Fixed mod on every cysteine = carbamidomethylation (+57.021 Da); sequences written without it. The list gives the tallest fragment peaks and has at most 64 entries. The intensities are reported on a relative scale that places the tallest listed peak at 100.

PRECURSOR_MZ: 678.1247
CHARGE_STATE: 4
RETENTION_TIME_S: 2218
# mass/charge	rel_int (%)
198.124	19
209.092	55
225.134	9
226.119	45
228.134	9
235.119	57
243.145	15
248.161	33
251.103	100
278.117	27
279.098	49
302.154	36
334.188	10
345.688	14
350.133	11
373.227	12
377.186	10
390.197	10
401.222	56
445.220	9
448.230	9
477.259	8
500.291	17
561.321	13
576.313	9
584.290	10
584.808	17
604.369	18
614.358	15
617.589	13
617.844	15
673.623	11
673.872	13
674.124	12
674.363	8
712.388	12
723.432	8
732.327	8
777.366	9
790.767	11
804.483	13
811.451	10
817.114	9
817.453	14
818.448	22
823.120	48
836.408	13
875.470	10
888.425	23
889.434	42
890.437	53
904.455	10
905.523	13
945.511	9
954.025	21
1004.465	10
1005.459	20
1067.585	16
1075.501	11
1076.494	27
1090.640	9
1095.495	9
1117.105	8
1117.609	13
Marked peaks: y24³⁺ = 823.120, b2-NH3 = 226.119, y2 = 248.161, y16²⁺ = 818.448, y19²⁺ = 954.025, y6 = 604.369, y21²⁺ = 1067.585, y24⁴⁺ M+1 = 617.844, b2 = 243.145, y12²⁺ = 614.358, b6²⁺ = 345.688, y24⁴⁺ = 617.589, y22²⁺ M+1 = 1117.609, y9 = 905.523, p-NH3⁴⁺ = 673.872, y8 = 804.483, p-NH3⁴⁺ M+1 = 674.124, p-H2O⁴⁺ = 673.623, y23³⁺ = 790.767, internal PHV = 334.188, internal PHVN = 448.230, y11 = 1090.640, b2-H2O = 225.134, y19-NH3²⁺ = 945.511, b4 = 477.259, y22²⁺ = 1117.105
Plausible peptides:
- NKPHVNIGTIGHVDHGKTSLTAAITK - firm, 99%
Modified residues: none
Monoisotopic mass: 2708.4722 Da
Error: -0.9 ppm
Matched intensity: 34%
Bond coverage: 13 of 25
Precursor neutral mass: 2708.470 Da
Residues whose order the peaks leave open: N1-K2, G8-I10, G11-D14, G16-K17, S19-L20, T21-I24, T25-K26

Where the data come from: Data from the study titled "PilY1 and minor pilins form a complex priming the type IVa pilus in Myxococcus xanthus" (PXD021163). The sample analysed here came from Myxococcus xanthus DK 1622. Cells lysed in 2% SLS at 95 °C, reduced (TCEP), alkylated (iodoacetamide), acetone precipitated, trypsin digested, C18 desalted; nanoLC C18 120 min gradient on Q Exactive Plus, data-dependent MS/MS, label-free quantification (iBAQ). Recorded for this sample: strain: DK1622 derivative. Digestion protease: trypsin.